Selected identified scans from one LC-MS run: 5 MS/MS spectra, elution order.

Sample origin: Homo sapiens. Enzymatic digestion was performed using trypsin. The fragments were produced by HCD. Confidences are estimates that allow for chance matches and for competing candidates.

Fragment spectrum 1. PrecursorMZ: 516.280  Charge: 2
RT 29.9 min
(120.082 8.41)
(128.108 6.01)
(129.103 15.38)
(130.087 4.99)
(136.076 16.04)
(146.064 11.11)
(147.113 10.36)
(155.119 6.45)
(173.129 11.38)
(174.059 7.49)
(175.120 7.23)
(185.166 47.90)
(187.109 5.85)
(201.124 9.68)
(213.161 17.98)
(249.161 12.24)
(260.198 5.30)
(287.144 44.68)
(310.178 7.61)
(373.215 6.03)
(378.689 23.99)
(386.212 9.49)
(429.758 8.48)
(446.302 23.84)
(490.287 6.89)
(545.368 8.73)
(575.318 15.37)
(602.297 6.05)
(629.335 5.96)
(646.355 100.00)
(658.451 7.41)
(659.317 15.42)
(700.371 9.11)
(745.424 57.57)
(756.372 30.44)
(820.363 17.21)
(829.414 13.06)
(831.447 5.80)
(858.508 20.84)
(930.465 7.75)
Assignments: 147.113 y1 +K; 575.318 y5; 646.355 y6 +A; 745.424 y7 +V; 373.215 y7 2+; 858.508 y8 +L; 429.758 y8 2+; 174.059 b1 +[+42.0106]-M; 287.144 b2 +L; 386.212 b3 +V; 129.103 y1-H2O; 130.087 y1-NH3; 146.064 a1; 185.166 internal LV-CO; 213.161 internal LV
Peptide: [+42.0106]-MLVAENGKK
Posterior probability: 90%
Theoretical neutral mass: 1030.5481 Da; Taxon: Homo sapiens; Precursor neutral mass: 1030.545 Da

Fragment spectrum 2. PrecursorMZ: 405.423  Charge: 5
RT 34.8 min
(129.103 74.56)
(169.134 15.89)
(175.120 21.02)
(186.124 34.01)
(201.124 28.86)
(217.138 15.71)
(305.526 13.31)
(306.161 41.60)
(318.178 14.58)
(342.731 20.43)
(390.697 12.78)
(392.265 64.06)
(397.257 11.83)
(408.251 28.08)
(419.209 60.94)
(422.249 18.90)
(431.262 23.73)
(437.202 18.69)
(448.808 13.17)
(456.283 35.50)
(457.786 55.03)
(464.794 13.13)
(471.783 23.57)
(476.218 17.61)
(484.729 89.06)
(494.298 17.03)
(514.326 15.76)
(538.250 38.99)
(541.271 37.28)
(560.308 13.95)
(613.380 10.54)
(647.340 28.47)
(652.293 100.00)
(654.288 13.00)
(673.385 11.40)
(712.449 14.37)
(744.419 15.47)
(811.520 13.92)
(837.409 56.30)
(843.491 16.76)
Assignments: 175.120 y1 +R; 306.161 y2 +M; 437.202 y3 +M; 538.250 y4 +T; 652.293 y5 +N; 390.697 y6 2+ +K; 837.409 y7 +G; 419.209 y7 2+; 484.729 y8 2+ +M; 541.271 y9 2+ +L; 673.385 b6; 744.419 b7 +A; 843.491 b8 +V; 422.249 b8 2+; 471.783 b9 2+ +V; 476.218 y8-NH3 2+; 186.124 internal GK; 201.124 internal SL
Peptide: MSLRGKAVVLMGKNTMMR
Posterior probability: 99%
Theoretical neutral mass: 2022.0723 Da; Taxon: Homo sapiens; Precursor neutral mass: 2022.079 Da

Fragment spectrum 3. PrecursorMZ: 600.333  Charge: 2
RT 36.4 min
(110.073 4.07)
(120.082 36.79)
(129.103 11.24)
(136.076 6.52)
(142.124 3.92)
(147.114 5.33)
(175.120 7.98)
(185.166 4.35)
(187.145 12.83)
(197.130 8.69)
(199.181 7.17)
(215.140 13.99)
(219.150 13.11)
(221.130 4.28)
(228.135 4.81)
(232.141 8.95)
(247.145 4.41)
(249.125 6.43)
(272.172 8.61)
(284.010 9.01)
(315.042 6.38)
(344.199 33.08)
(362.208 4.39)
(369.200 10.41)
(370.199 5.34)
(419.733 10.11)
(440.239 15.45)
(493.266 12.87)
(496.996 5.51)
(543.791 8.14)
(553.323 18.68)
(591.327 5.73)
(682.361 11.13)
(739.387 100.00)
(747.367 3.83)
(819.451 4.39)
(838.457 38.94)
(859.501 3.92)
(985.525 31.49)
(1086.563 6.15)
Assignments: 175.120 y1 +R; 232.141 y2 +G; 369.200 y3 +H; 440.239 y4 +A; 553.323 y5 +L; 682.361 y6 +E; 739.387 y7 +G; 370.199 y7 2+; 838.457 y8 +V; 419.733 y8 2+; 985.525 y9 +F; 493.266 y9 2+; 1086.563 y10 +T; 543.791 y10 2+; 215.140 b2 +LT; 362.208 b3 +F; 197.130 b2-H2O; 344.199 b3-H2O; 187.145 a2; 591.327 prec-H2O 2+; 219.150 internal FV-CO; 221.130 internal TF-CO; 247.145 internal FV; 249.125 internal TF; 110.073 imm H; 120.082 imm F
Peptide: LTFVGELAHGR
Posterior probability: 99%
Theoretical neutral mass: 1198.6459 Da; Taxon: Homo sapiens; Precursor neutral mass: 1198.651 Da

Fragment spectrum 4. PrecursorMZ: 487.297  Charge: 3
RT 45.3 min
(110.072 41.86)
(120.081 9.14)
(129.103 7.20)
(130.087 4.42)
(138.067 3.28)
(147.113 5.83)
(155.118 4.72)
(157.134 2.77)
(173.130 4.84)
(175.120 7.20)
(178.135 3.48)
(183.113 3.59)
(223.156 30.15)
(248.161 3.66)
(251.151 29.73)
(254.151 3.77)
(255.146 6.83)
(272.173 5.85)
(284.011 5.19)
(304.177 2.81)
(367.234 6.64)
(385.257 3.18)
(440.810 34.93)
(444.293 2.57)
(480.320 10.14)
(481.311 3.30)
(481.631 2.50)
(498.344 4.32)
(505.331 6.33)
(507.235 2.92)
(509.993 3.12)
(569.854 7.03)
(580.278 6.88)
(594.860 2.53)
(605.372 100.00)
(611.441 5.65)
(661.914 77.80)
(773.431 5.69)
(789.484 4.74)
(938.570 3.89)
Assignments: 175.120 y1 +R; 272.173 y2 +P; 385.257 y3 +L; 498.344 y4 +L; 440.810 y7 2+ +LRL; 505.331 y8 2+ +E; 569.854 y9 2+ +E; 605.372 y10 2+ +A; 661.914 y11 2+ +L; 251.151 b2 +HL; 580.278 b5 +AEE; 594.860 b10 2+; 255.146 y2-NH3; 481.311 y4-NH3; 304.177 b3-H2O; 223.156 a2; 110.072 imm H
Peptide: HLAEELRLLLPR
Posterior probability: 99%
Theoretical neutral mass: 1458.8671 Da; Taxon: Homo sapiens; Precursor neutral mass: 1458.869 Da

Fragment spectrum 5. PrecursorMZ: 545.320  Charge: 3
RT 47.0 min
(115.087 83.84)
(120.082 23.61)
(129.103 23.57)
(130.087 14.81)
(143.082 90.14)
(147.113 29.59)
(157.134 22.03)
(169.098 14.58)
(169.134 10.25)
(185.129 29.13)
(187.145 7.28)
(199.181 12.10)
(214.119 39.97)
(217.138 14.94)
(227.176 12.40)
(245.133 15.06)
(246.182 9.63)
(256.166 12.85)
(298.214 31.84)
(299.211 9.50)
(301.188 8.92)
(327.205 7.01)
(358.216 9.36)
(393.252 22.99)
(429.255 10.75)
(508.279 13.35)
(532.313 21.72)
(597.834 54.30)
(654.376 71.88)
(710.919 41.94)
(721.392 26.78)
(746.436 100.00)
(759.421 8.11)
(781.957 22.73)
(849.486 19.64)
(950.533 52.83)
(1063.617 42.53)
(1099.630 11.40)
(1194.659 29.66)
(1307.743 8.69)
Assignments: 147.113 y1 +K; 246.182 y2 +V; 393.252 y3 +F; 508.279 y4 +D; 721.392 y6 +NV; 849.486 y7 +K; 950.533 y8 +T; 1063.617 y9 +L; 532.313 y9 2+; 1194.659 y10 +M; 597.834 y10 2+; 1307.743 y11 +L; 654.376 y11 2+; 710.919 y12 2+ +L; 746.436 y13 2+ +A; 781.957 y14 2+ +A; 143.082 b2 +AA; 214.119 b3 +A; 327.205 b4 +L; 129.103 y1-H2O; 130.087 y1-NH3; 115.087 a2; 299.211 a4; 157.134 internal AL-CO; 185.129 internal AL; 199.181 internal LL-CO; 217.138 internal LM-CO; 227.176 internal LL; 245.133 internal LM; 256.166 internal AAL; 298.214 internal ALL; 358.216 internal LLM; 429.255 internal ALLM; 120.082 imm F
Peptide: AAALLMLTKNVDFVK
Posterior probability: 99%
Theoretical neutral mass: 1632.9273 Da; Taxon: Homo sapiens; Precursor neutral mass: 1632.938 Da